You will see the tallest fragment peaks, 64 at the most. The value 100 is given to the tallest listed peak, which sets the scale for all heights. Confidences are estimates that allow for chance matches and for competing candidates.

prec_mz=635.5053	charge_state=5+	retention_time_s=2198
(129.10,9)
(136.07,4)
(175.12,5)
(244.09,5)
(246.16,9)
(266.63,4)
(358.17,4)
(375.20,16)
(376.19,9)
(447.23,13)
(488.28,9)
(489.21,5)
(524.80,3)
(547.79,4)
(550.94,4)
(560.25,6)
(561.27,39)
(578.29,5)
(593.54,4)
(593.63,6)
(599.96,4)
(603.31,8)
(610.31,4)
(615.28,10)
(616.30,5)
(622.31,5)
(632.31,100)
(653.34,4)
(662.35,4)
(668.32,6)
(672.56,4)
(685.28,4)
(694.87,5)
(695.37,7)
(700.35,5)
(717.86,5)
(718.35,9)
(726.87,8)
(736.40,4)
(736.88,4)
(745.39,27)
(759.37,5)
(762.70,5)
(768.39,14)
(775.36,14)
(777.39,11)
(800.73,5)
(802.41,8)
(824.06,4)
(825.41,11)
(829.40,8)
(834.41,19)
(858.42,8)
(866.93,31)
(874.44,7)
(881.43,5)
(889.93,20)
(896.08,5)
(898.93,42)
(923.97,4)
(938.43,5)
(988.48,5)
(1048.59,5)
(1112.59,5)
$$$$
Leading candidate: GGKDMAQSIYRPSKNLDKDMYGDDLEAR (90%)
Modifications: none; Molecular formula: C133H213N39O47S2; Precursor mass error: -0.5 ppm; Matched intensity: 18%; Bonds covered: 13 of 27; Protein: SNW domain-containing protein 1 (SNW1, Q13573); Residues the ladder does not order: G1-D4, S8-I9, Y10-M20
Peak assignments: 375.20 is y3; 775.36 is y7; 488.28 is y4; 246.16 is y2; 718.35 is y6; 829.40 is y21 3+; 603.31 is y5; 560.25 is b6; 175.12 is y1; 762.70 is y19 3+; 896.08 is b24 3+; 489.21 is b5; 938.43 is y8; 136.07 is imm(Y); 358.17 is b4

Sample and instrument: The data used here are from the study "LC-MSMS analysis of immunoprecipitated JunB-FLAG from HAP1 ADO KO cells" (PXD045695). Origin (species): Homo sapiens. The study asks whether N-terminal cysteine proteins are acetylated by NatA or oxidised by the oxygen-sensing enzyme ADO. Here, FLAG-tagged JunB was immunoprecipitated from ADO knockout HAP1 cells treated with control siRNA or siRNA against NAA10 or NAA20, with two biological replicates each. The JunB N-terminal acetylation status was then determined by LC-MS/MS. Digest: trypsin. Instrument: Orbitrap Eclipse; fragmentation: HCD.